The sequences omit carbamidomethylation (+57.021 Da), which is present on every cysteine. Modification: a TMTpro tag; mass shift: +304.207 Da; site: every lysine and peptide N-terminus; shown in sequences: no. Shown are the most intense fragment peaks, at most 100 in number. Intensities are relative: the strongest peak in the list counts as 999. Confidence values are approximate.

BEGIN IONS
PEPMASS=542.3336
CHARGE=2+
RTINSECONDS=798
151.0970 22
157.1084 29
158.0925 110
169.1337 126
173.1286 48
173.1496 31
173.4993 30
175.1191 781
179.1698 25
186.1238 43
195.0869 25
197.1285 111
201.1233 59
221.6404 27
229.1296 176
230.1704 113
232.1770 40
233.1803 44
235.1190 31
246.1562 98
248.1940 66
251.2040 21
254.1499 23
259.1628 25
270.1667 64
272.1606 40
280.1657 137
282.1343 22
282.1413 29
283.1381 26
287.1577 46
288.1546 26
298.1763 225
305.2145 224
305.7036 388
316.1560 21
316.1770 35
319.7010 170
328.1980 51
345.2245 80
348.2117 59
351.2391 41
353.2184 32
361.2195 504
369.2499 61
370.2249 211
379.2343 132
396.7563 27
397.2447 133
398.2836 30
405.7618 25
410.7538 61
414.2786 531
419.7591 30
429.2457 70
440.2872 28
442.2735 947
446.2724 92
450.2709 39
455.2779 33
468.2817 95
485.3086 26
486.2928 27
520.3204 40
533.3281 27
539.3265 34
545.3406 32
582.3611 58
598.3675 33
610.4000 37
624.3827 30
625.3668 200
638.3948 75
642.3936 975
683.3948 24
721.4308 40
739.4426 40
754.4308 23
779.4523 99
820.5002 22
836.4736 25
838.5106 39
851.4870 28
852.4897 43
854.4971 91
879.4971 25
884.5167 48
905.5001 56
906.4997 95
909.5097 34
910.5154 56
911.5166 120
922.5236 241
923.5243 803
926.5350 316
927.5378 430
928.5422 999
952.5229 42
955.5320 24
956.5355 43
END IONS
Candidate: HPVTVAR 95%
Elemental formula: C42[13C]7H83N13[15N]2O12; Intensity explained: 54%; Backbone bonds with an ion: 6 of 6; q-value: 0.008; Neutral mass: 1082.653 Da; Stretches of unproven order: none
Peak identities: 175.1191 -> y1+ | 246.1562 -> y2+ | 345.2245 -> y3+ | 446.2724 -> y4+ | 545.3406 -> y5+ | 642.3936 -> y6+ | 442.2735 -> b1+ | 539.3265 -> b2+ | 638.3948 -> b3+ | 739.4426 -> b4+ | 370.2249 -> b4++ | 838.5106 -> b5+ | 419.7591 -> b5++ | 455.2779 -> b6++ | 157.1084 -> y1-H2O+ | 158.0925 -> y1-NH3+ | 229.1296 -> y2-NH3+ | 328.1980 -> y3-NH3+ | 429.2457 -> y4-NH3+ | 624.3827 -> y6-H2O+ | 625.3668 -> y6-NH3+ | 721.4308 -> b4-H2O+ | 361.2195 -> b4-H2O++ | 820.5002 -> b5-H2O+ | 410.7538 -> b5-H2O++ | 414.2786 -> a1+ | 610.4000 -> a3+ | 533.3281 -> prec-H2O++ | 169.1337 -> int PV-CO | 173.1286 -> int VT-CO | 197.1285 -> int PV | 201.1233 -> int VT | 254.1499 -> int TVA-H2O | 272.1606 -> int TVA | 280.1657 -> int PVT-H2O | 298.1763 -> int PVT | 397.2447 -> int PVTV | 468.2817 -> int PVTVA | 305.2145 -> intact tag

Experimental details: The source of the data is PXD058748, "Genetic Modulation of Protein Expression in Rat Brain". organism=Rattus norvegicus. Sample conditions: material: whole brain. Protein cleavage by trypsin. Instrument and fragmentation method: Orbitrap Fusion, HCD.